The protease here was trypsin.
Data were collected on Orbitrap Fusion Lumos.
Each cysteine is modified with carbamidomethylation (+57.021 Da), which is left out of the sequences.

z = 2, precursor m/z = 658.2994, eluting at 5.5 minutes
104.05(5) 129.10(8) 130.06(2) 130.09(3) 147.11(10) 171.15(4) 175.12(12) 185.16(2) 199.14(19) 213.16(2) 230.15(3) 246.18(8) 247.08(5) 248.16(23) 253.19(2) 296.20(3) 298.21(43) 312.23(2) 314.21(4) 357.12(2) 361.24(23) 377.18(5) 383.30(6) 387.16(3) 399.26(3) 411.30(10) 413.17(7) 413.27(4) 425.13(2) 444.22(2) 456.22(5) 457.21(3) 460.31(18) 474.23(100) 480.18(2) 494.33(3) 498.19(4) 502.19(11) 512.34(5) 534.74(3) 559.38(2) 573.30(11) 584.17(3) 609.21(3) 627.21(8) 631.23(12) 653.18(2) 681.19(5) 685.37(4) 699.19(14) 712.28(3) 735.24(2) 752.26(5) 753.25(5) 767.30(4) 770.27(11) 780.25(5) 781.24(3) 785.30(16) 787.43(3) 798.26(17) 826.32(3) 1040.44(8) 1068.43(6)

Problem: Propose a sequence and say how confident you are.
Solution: RDDDEPGPWTK
Conf.: confident, 99%

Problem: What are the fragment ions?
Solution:
129.10 y1-H2O
130.09 y1-NH3
147.11 y1
230.15 y2-H2O
248.16 y2
387.16 b3
456.22 y8-H2O 2+
502.19 b4
631.23 b5
685.37 y6
767.30 b7-H2O
785.30 b7
1040.44 a9
1068.43 b9

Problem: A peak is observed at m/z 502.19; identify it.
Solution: m/z 502.19 corresponds to b4, i.e. the first 4 residues (RDDD), charge 1+.

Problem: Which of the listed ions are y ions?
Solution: y1, y2 and y6.